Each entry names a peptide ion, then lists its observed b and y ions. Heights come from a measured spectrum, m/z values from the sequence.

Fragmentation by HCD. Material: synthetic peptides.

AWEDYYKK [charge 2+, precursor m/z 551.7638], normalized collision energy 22
147.113 : 986 (y1); 258.124 : 6957 (b2); 275.208 : 475 (y2); 387.166 : 734 (b3); 423.206 : 140 (y6^2+);
438.271 : 471 (y3); 502.193 : 727 (b4); 516.245 : 3464 (y7^2+); 601.334 : 1210 (y4); 665.257 : 174 (b5);
716.361 : 2800 (y5); 828.320 : 543 (b6); 845.404 : 9999 (y6); 956.415 : 338 (b7); 1031.483 : 163 (y7)

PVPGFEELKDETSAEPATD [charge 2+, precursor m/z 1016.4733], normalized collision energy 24
197.128 : 543 (b2); 235.092 : 185 (y2); 403.182 : 5122 (y4); 532.225 : 518 (y5); 690.294 : 195 (y7);
756.356 : 134 (b7); 815.386 : 785 (b15^2+); 869.440 : 408 (b8); 899.431 : 1103 (b17^2+); 918.413 : 9999 (y17^2+);
949.955 : 1154 (b18^2+); 1163.506 : 231 (y11); 1342.652 : 170 (b12); 1500.722 : 490 (b14); 1629.764 : 3508 (b15);
1835.818 : 562 (y17)

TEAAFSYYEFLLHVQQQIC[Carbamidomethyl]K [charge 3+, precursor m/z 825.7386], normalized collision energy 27
147.113 : 1185 (y1); 231.098 : 7900 (b2); 302.135 : 5659 (b3); 307.143 : 2084 (y2); 373.172 : 2394 (b4);
420.228 : 1406 (y3); 707.387 : 1132 (y11^2+); 771.909 : 962 (y12^2+); 804.403 : 917 (y6); 853.440 : 2514 (y13^2+);
934.972 : 4162 (y14^2+); 978.488 : 8573 (y15^2+); 1040.531 : 2556 (y8); 1052.022 : 8666 (y16^2+); 1087.541 : 4338 (y17^2+);
1123.059 : 9999 (y18^2+); 1153.615 : 1534 (y9)

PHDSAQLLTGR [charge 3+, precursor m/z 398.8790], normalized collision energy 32
167.098 : 106 (y3^2+); 175.119 : 2099 (y1); 175.577 : 26 (b3^2+); 219.093 : 447 (b4^2+); 223.640 : 201 (y4^2+);
232.140 : 1750 (y2); 235.119 : 3274 (b2); 254.611 : 435 (b5^2+); 318.640 : 561 (b6^2+); 333.188 : 9999 (y3);
350.146 : 1710 (b3); 375.182 : 116 (b7^2+); 437.178 : 2190 (b4); 446.272 : 8739 (y4); 508.215 : 3313 (b5);
559.356 : 4499 (y5); 636.274 : 4231 (b6); 687.415 : 164 (y6); 749.358 : 1001 (b7)

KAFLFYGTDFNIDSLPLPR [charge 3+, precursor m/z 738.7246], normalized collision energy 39
175.119 : 2512 (y1); 200.139 : 956 (b2); 241.658 : 519 (y4^2+); 272.172 : 3454 (y2); 385.256 : 523 (y3);
460.292 : 820 (b4); 482.309 : 9999 (y4); 595.393 : 1108 (y5); 607.360 : 1592 (b5); 682.425 : 4399 (y6);
770.424 : 1126 (b6); 797.452 : 5551 (y7); 910.536 : 1614 (y8); 928.493 : 360 (b8); 1024.579 : 786 (y9);
1043.520 : 1263 (b9); 1043.536 : 1263 (y18^2+); 1171.647 : 234 (y10); 1190.588 : 355 (b10); 1304.631 : 562 (b11)

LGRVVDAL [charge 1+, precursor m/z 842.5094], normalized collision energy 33
327.214 : 1587 (b3); 426.282 : 399 (b4); 525.351 : 560 (b5); 640.378 : 9999 (b6); 672.404 : 258 (y6);
711.415 : 687 (b7); 729.425 : 4018 (y7)

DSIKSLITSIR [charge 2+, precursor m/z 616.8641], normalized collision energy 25
175.119 : 1435 (y1); 203.066 : 638 (b2); 288.203 : 237 (y2); 316.150 : 907 (b3); 375.235 : 897 (y3);
444.245 : 811 (b4); 459.293 : 6318 (y8^2+); 476.283 : 2339 (y4); 515.835 : 2710 (y9^2+); 531.277 : 1363 (b5);
559.351 : 5224 (y10^2+); 589.367 : 3161 (y5); 644.361 : 1160 (b6); 702.451 : 2617 (y6); 757.445 : 793 (b7);
789.483 : 9999 (y7); 858.493 : 203 (b8); 917.578 : 2519 (y8); 945.525 : 177 (b9); 1030.662 : 127 (y9);
1058.609 : 183 (b10)